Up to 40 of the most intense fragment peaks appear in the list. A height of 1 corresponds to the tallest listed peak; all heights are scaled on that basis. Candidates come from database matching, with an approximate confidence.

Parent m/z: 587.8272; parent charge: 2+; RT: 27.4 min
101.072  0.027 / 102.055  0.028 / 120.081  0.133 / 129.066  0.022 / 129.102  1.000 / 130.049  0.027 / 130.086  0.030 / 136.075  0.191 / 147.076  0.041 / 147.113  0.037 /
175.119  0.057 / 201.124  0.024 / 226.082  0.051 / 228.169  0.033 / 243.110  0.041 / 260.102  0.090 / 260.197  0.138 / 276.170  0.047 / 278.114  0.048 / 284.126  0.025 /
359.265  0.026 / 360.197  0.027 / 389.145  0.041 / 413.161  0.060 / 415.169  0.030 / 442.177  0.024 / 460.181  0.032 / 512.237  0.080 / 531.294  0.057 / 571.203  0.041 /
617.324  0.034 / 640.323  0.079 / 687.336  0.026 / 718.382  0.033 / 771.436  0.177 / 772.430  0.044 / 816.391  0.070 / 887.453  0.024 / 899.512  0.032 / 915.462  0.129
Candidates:
1. AGFKPGEEVKL (prob. 99%)
Theoretical neutral mass: 1173.6394 Da
Error: +0.4 ppm
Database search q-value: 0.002
Source protein: Enolase (eno, P37869)
Location: 229-239
Taxon: Bacillus subtilis
Observed mass: 1173.640 Da
Cleavage: one end was not made by the enzyme
Order not fixed by the main ion series: A1-G2, P5-E7, K10-L11
Ion assignments: a2 at 101.072, imm(E) at 102.055, imm(F) at 120.081, b2 at 129.066, y2 at 260.197, int(PGE) at 284.126, y3 at 359.265, int(PGEEV) at 512.237, b7 at 687.336, y7 at 771.436, b8 at 816.391, y8 at 899.512, b9 at 915.462

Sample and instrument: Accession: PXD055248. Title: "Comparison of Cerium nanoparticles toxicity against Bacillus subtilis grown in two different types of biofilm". The sample was obtained from Bacillus subtilis. The sample was digested using trypsin. What were the spectra measured on? Q Exactive.